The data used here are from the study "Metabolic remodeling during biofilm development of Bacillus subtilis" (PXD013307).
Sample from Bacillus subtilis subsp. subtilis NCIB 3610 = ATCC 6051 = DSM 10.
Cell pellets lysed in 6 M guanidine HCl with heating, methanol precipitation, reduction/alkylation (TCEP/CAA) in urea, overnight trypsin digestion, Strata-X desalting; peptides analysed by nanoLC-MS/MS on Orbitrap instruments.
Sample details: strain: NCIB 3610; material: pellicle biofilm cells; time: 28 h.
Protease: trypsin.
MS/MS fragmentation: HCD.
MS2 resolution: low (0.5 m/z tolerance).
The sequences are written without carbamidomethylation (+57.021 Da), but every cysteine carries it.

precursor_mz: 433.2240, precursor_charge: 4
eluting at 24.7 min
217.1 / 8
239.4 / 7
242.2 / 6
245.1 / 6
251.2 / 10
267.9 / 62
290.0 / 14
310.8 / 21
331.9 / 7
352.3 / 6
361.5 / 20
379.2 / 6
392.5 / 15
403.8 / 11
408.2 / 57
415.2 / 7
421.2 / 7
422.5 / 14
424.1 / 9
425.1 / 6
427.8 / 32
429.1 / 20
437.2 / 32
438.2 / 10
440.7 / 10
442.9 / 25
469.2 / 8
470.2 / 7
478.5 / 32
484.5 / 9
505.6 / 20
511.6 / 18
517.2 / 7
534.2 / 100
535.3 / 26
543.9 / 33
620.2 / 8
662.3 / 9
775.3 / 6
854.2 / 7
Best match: TPNRHDYALKPFDR
Confidence: 99%
Alternatives: none in contention
Mods: none | Calculated mass: 1728.8696 Da | Precursor error: -1.6 ppm | Explained intensity: 58% | Cleavages seen: 10 of 13 | Protein match: Phosphopentomutase (drm, P46353) | Location: 211-224 | Residues the ladder does not order: N3-R4, H5-D6, D13-R14
What each peak is: 534.2 y4 | 267.9 y4(2+) | 543.9 y13(3+) | 437.2 y3 | 478.5 b8(2+) | 535.3 y4 iso1 | 442.9 b7(2+) | 361.5 b6(2+) | 511.6 y12(3+) | 290.0 y2 | 438.2 y3 iso1 | 662.3 y5 | 424.1 y7(2+) | 469.2 b4 | 517.2 y4-17 | 421.2 y10(3+) | 775.3 y6